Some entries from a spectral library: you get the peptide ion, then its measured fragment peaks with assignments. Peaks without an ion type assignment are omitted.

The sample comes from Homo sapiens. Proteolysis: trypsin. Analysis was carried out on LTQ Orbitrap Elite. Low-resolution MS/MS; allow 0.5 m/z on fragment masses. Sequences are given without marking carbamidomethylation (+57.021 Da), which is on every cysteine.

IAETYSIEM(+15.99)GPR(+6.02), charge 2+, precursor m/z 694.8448
    278.17 7 = y_2
    314.16 8 = b_3
    335.21 17 = y_3
    397.21 4 = b_4-H2O
    415.22 7 = b_4
    465.17 4 = y_4-NH3
    482.30 20 = y_4
    550.31 8 = a_5
    560.27 19 = b_5-H2O
    578.28 21 = b_5
    593.88 16 = y_10-H2O++
    602.98 25 = y_10++
    611.31 57 = y_5
    629.46 15 = y_11-H2O++
    685.79 100 = precursor-H2O++
    724.38 25 = y_6
    760.40 10 = b_7-H2O
    778.36 7 = b_7
    793.43 7 = y_7-H2O
    811.44 99 = y_7
    812.46 17 = y_7 isotope
    907.42 5 = b_8
    956.42 3 = y_8-H2O
    974.53 37 = y_8
    975.50 8 = y_8 isotope
    1036.58 5 = b_9-H2O
    1054.61 9 = b_9
    1055.69 4 = b_9 isotope
    1075.54 27 = y_9
    1076.55 7 = y_9 isotope
    1111.52 6 = b_10
    1186.65 4 = y_10-H2O
    1204.63 10 = y_10
ID confidence: 0.99

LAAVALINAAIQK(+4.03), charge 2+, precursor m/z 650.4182
    261.08 7 = y_2-H2O
    279.22 16 = y_2
    355.14 21 = b_4
    381.18 10 = y_7++
    392.23 48 = y_3
    398.30 8 = a_5
    426.23 28 = b_5
    463.33 60 = y_4
    511.37 22 = a_6
    534.37 26 = y_5
    539.30 77 = b_6
    631.42 41 = y_6-NH3
    641.14 100 = precursor-H2O++
    761.53 86 = y_7
    766.63 18 = b_8
    820.46 9 = b_9-NH3
    837.53 51 = b_9
    874.60 73 = y_8
    891.63 10 = b_10-NH3
    908.50 70 = b_10
    909.63 19 = b_10 isotope
    945.62 84 = y_9
    1004.63 5 = b_11-NH3
    1021.61 40 = b_11
    1022.72 6 = b_11 isotope
    1044.69 19 = y_10
    1149.72 17 = b_12
ID confidence: 0.99

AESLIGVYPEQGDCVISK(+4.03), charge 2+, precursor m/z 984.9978
    401.09 3 = b_4
    486.22 3 = a_5
    568.68 2 = y_10++
    642.31 4 = a_7
    652.27 9 = b_7-H2O
    670.32 16 = b_7
    671.30 4 = b_7 isotope
    782.28 5 = y_7
    783.34 3 = y_7 isotope
    784.89 8 = y_14++
    805.39 3 = a_8
    815.32 11 = b_8-H2O
    833.42 16 = b_8
    834.41 6 = b_8 isotope
    884.87 4 = y_16++
    1039.43 2 = y_9
    1118.63 3 = y_10-H2O
    1136.48 100 = y_10
    1137.47 34 = y_10 isotope
    1187.62 3 = b_11
    1281.55 14 = y_11-H2O
    1299.59 87 = y_11
    1300.60 33 = y_11 isotope
    1398.58 7 = y_12
    1399.68 5 = y_12 isotope
    1455.68 40 = y_13
    1456.63 19 = y_13 isotope
    1618.65 3 = b_15
    1731.68 3 = b_16
ID confidence: 0.99